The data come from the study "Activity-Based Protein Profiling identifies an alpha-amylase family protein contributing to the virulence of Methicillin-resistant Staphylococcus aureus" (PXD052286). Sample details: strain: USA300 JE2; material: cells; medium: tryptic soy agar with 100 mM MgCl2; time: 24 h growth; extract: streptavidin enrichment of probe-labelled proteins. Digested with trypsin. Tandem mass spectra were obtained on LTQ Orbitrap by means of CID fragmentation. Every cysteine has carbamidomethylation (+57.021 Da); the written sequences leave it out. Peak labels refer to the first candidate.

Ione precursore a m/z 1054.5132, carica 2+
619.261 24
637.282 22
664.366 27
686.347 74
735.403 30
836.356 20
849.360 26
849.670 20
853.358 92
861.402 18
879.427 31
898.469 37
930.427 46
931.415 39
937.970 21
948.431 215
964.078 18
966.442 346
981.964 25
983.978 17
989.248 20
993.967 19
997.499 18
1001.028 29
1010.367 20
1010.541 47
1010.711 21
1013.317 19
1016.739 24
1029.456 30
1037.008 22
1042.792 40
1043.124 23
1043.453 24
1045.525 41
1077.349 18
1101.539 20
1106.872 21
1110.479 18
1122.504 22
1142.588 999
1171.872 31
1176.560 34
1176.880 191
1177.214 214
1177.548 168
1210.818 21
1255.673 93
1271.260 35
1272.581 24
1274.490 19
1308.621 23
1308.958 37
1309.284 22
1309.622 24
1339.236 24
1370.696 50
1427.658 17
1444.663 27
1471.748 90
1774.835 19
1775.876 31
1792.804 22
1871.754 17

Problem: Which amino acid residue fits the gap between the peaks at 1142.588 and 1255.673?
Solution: With a residue mass of 113.084, leucine or isoleucine (L/I) matches the gap of 113.085.

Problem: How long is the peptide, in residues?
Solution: Its length is 19 residues.

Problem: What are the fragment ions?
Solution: b6 (637.28), y6 (664.37), y7 (735.40), b8 (853.36), y8 (898.47), b9-H2O (948.43), b9 (966.44), y10 (1142.59), y11 (1255.67), y12 (1370.70), b13 (1444.66), y13 (1471.75)

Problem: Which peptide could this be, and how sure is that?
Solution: AYVSSETDIPFYAEAFGIK
Certainty: 99%

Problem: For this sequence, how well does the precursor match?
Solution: The error is -1.5 ppm relative to the theoretical m/z of 1054.5148.